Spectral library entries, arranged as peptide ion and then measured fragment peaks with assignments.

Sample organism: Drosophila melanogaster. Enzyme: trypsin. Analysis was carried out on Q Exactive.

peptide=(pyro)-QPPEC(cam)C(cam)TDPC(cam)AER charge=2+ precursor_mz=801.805
175.119 = 9 y1 / 181.097 = 8 a2 / 199.107 = 11 int. PE-CO / 209.092 = 10 b2 /
215.138 = 4 / 227.102 = 23 int. PE / 244.129 = 11 / 252.133 = 11 /
270.144 = 11 / 365.219 = 4 / 383.228 = 15 / 387.132 = 20 int. PEC(cam) /
408.189 = 3 / 435.187 = 5 b4 / 456.241 = 5 / 497.267 = 6 /
498.253 = 3 / 515.282 = 34 / 521.271 = 17 / 539.282 = 14 /
557.286 = 4 / 577.202 = 3 b5-H2O / 584.288 = 4 / 595.210 = 4 b5 /
602.314 = 13 / 632.282 = 100 y5 / 634.354 = 6 / 652.364 = 19 /
696.493 = 3 / 697.758 = 7 y11++ / 747.305 = 13 y6 / 785.403 = 4 /
793.396 = 7 / 836.756 = 4 / 848.352 = 12 y7 / 1008.379 = 12 y8 /
1128.821 = 4 / 1168.423 = 6 y9 / 1169.411 = 8 / 1494.636 = 5
Assignment confidence: 99%